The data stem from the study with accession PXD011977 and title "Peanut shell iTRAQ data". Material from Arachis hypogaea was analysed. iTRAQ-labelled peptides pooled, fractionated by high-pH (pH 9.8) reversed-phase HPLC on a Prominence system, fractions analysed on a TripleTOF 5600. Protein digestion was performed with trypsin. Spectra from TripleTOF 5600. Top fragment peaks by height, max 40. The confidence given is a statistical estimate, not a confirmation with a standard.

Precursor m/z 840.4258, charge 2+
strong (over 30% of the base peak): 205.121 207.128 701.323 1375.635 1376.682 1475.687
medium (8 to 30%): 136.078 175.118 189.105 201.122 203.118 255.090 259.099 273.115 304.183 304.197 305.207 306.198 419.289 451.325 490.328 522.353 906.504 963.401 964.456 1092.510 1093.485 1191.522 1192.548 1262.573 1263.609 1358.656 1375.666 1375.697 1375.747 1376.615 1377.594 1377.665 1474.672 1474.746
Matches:
- (itraq8)-IAVEFDTFYDR - confident
PTMs: an iTRAQ 8-plex tag on the N-terminus
Elemental formula: C71[13C]7H114N17[15N]O23
Calculated monoisotopic mass: 1678.8509 Da
Backbone bonds with an ion: 5 of 10
Taxon: Arachis hypogaea
Order not fixed by the main ion series: V3-E4, F5-D6, T7-D10
Peak annotations: 175.118 is y1 +R; 701.323 is y5; 963.401 is y7 +FD; 1191.522 is y9 +VE; 1262.573 is y10 +A; 273.115 is y2-NH3; 136.078 is imm Y